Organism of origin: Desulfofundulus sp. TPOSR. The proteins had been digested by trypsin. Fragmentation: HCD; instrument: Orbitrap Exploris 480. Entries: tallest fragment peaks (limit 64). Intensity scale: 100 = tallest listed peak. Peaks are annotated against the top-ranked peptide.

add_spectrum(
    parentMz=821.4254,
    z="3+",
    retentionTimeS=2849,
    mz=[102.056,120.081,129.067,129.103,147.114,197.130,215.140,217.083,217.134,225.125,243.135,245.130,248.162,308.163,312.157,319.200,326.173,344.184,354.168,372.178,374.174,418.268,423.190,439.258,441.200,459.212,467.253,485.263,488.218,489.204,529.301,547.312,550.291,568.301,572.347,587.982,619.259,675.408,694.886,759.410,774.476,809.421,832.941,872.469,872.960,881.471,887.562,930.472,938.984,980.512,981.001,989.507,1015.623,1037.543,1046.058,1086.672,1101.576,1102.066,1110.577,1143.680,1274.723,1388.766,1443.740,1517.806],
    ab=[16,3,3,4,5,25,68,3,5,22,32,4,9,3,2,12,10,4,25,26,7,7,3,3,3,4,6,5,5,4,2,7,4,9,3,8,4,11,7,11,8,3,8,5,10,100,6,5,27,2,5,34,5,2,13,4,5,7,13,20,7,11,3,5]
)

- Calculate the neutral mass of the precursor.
  (m/z − 1.00728) × 3 = 2461.254 Da.

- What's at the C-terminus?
  Residue: lysine (K).

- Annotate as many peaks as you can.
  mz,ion
147.114,y1 +K
248.162,y2 +T
319.200,y3 +A
418.268,y4 +V
547.312,y5 +E
675.408,y6 +K
774.476,y7 +V
887.562,y8 +L
1015.623,y9 +Q
1143.680,y11 +GA
572.347,y11 2+
1274.723,y12 +M
1388.766,y13 +N
694.886,y13 2+
1517.806,y14 +E
759.410,y14 2+
832.941,y15 2+ +F
881.471,y16 2+ +P
938.984,y17 2+ +D
989.507,y18 2+ +T
1046.058,y19 2+ +L
1110.577,y20 2+ +E
243.135,b2 +EI
372.178,b3 +E
485.263,b4 +L
129.103,y1-H2O
529.301,y5-H2O
872.469,y16-H2O 2+
872.960,y16-NH3 2+
930.472,y17-NH3 2+
981.001,y18-NH3 2+
1037.543,y19-NH3 2+
1101.576,y20-H2O 2+
1102.066,y20-NH3 2+
225.125,b2-H2O
354.168,b3-H2O
467.253,b4-H2O
568.301,b5-H2O
102.056,a1
215.140,a2
344.184,a3
129.067,internal-GA
217.083,internal-TD
217.134,internal-PF-CO
245.130,internal-PF
374.174,internal-PFE
459.212,internal-ELTD
488.218,internal-PFEN
489.204,internal-DPFE
619.259,internal-PFENM
120.081,F immonium

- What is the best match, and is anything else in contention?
  - EIELTDPFENMGAQLVKEVATK	99%

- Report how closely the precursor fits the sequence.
  The m/z calculates to 821.4210, so the error is +5.4 ppm.

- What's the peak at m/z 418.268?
  For m/z 418.268, the assignment is y4: the last 4 residues (VATK), charge 1+.

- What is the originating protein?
  Chaperonin GroEL (groEL, A0A1M6E6S5, Desulfofundulus thermosubterraneus), residues 59 to 80.